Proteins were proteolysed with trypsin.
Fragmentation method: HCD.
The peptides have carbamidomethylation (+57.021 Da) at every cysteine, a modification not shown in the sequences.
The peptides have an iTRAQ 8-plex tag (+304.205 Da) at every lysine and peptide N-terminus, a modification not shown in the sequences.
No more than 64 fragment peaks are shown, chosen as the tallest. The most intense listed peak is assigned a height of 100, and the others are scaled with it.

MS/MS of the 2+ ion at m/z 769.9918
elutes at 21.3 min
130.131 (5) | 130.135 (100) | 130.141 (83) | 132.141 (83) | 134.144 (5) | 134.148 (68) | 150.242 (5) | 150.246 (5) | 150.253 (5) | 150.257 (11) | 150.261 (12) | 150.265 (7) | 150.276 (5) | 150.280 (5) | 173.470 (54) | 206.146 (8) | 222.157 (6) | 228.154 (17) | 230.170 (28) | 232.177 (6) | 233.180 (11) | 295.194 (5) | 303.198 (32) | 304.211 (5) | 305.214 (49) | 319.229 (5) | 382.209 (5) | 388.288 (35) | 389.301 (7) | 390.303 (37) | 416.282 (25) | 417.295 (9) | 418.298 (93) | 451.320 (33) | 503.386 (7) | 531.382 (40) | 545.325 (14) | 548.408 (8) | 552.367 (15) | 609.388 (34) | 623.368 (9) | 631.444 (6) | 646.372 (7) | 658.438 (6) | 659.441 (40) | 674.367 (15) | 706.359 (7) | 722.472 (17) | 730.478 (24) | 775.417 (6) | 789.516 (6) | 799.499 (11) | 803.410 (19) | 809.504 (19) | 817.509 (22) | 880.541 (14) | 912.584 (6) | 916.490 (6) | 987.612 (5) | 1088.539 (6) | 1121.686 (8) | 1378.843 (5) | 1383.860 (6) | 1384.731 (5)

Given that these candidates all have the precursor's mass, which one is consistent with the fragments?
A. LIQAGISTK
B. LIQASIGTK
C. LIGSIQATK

B

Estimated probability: 99%
Fragment annotation: 418.298 = b1 | 305.214 = whole tag | 659.441 = b3 | 531.382 = b2 | 390.303 = a1 | 609.388 = y3 | 451.320 = y1 | 730.478 = b4 | 817.509 = b5 | 809.504 = y5 | 722.472 = y4 | 552.367 = y2 | 880.541 = y6 | 799.499 = b5-H2O | 1121.686 = y8 | 503.386 = a2 | 912.584 = b6-H2O | 789.516 = a5 | 631.444 = a3 | 987.612 = b7